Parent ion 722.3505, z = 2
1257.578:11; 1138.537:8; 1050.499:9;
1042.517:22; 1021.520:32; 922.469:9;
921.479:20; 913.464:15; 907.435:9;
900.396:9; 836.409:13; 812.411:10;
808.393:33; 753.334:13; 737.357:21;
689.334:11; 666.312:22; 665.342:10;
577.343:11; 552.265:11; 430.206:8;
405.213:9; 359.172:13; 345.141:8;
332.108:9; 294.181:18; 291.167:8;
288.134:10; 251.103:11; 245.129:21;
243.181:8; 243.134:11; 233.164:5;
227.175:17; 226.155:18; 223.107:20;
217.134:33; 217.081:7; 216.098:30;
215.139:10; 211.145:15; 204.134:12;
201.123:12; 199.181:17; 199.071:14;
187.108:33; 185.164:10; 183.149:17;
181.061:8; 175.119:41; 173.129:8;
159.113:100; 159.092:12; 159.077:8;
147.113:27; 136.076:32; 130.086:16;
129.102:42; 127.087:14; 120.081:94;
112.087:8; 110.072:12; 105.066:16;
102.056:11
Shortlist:
* SVSQETFLEEFK | almost certain, 99%
Mods: none | Molecular formula: C65H98N14O23 | Calculated monoisotopic mass: 1442.6929 Da | Matched intensity: 37% | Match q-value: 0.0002 | Measured neutral mass: 1442.686 Da
Ions assigned: 102.056 imm E; 120.081 imm F; 129.102 y1-H2O; 130.086 y1-NH3; 147.113 y1; 159.113 a2; 187.108 b2; 294.181 y2; 345.141 int(SQE); 405.213 y3-H2O; 552.265 y4; 665.342 y5; 812.411 y6; 913.464 y7; 1042.517 y8

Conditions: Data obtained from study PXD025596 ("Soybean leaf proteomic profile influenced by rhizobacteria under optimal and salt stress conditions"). The sample derives from Glycine max. Protease for the digest: trypsin. Instrument = Q Exactive HF.